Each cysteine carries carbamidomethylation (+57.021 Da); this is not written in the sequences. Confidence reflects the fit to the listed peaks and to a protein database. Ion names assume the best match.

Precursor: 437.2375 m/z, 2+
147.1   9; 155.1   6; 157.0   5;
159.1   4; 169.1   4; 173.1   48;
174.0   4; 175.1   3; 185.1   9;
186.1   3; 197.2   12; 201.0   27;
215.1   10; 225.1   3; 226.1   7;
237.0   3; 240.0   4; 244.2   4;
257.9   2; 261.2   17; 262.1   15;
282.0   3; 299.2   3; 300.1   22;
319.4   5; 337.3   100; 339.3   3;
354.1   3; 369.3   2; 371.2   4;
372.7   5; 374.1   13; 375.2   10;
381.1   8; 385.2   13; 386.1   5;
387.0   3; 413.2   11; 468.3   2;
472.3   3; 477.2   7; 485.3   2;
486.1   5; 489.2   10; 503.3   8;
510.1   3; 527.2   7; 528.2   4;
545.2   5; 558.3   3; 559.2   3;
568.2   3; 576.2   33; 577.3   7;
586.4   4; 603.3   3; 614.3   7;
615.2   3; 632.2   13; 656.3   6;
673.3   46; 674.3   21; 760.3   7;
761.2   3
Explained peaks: {"147.1": "y1", "173.1": "a2", "201.0": "b2", "261.2": "y2", "337.3": "y6++", "374.1": "y3", "381.1": "y7++", "385.2": "b4", "386.1": "b4 isotope", "489.2": "y4", "558.3": "y5-H2O", "576.2": "y5", "577.3": "y5 isotope", "673.3": "y6", "674.3": "y6 isotope", "760.3": "y7", "761.2": "y7 isotope"}
Suggested sequence: LSPSDINK (firm)
Formula: C37H64N10O14
Share of listed intensity explained: 59%
Backbone bonds with an ion: 7 of 7
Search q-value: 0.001
Protein: Chaperone protein DnaK (dnaK, D6GR87)
Location: 301-308
Organism: Filifactor alocis
Precursor neutral mass: 872.460 Da

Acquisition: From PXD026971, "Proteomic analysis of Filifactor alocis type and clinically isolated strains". The sample material stems from Filifactor alocis. Recorded for this sample: material: cells; medium: fastidious anaerobe agar; time: 3 days; extract: tryptic digest (PreOmics iST). Protein cleavage by trypsin. Fragmentation by HCD; spectra measured on Orbitrap Fusion. Expect fragment mass errors of up to 0.5 m/z.